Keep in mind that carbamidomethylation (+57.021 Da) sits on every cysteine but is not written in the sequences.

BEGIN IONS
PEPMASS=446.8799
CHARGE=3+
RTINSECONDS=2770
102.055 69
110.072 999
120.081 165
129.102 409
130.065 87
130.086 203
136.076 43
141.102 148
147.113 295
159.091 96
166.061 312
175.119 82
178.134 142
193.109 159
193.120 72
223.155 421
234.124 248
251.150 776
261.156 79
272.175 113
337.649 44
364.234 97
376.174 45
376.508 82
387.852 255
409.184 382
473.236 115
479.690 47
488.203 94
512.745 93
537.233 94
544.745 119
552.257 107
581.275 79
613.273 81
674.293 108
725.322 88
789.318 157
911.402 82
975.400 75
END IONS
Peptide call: LHLWDHEM(+15.99)NK (very high, 99%)
Molecular formula: C59H87N17O17S | Theoretical neutral mass: 1337.6187 Da | Precursor mass error: -0.6 ppm | Explained intensity: 73% | Bonds covered: 8 of 9 | From protein: Exostosin-2 (EXT2, Q93063) | Observed mass: 1337.618 Da
Assignments: {"immonium E": 102.055, "immonium H": 110.072, "y1-H2O": 129.102, "y1-NH3": 130.086, "y1": 147.113, "immonium W": 159.091, "a2": 223.155, "b2": 251.150, "y2": 261.156, "y5(2+)": 337.649, "b3": 364.234, "y9(3+)": 409.184, "y4-CH4SO": 473.236, "y7-NH3(2+)": 479.690, "y7(2+)": 488.203, "y8-CH4SO(2+)": 512.745, "y4": 537.233, "y8(2+)": 544.745, "HLWD internal": 552.257, "y9-CH4SO(2+)": 581.275, "y9(2+)": 613.273, "y5": 674.293, "y6-CH4SO": 725.322, "y6": 789.318, "y7-CH4SO": 911.402, "y7": 975.400}

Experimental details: The sample was sourced from Homo sapiens. The enzyme used for digestion was trypsin. Ions fragmented via HCD.